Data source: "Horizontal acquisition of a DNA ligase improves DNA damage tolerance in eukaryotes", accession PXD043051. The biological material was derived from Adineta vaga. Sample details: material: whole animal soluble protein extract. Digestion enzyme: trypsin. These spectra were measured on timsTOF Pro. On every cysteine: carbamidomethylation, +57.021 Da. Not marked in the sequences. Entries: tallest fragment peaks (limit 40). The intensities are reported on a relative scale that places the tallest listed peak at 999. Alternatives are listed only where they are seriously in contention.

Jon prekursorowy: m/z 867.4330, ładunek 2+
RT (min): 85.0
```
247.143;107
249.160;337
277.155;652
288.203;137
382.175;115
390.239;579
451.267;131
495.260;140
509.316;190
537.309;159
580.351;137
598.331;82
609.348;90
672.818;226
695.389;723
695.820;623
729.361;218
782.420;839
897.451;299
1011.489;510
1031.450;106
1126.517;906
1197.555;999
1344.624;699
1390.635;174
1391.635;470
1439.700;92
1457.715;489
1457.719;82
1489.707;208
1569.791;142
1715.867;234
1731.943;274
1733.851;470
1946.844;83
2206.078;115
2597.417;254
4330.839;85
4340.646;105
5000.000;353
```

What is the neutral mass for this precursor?
The calculation (m/z − 1.00728) × 2 returns 1732.851 Da.

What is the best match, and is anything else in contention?
YLIFADNDSPFYLR
Certainty: 99%

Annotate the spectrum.
a2 = 249.160; b2 = 277.155; y2 = 288.203; b3 = 390.239; y3 = 451.267; a4 = 509.316; b4 = 537.309; y4 = 598.331; y11^2+ = 672.818; y5 = 695.389; y12^2+ = 729.361; y6 = 782.420; y7 = 897.451; y8 = 1011.489; y9 = 1126.517; y10 = 1197.555; y11 = 1344.624; y12-18 = 1439.700; y12 = 1457.715; prec = 1733.851

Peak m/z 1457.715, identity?
m/z 1457.715 is y12: the last 12 residues (IFADNDSPFYLR), charge 1+.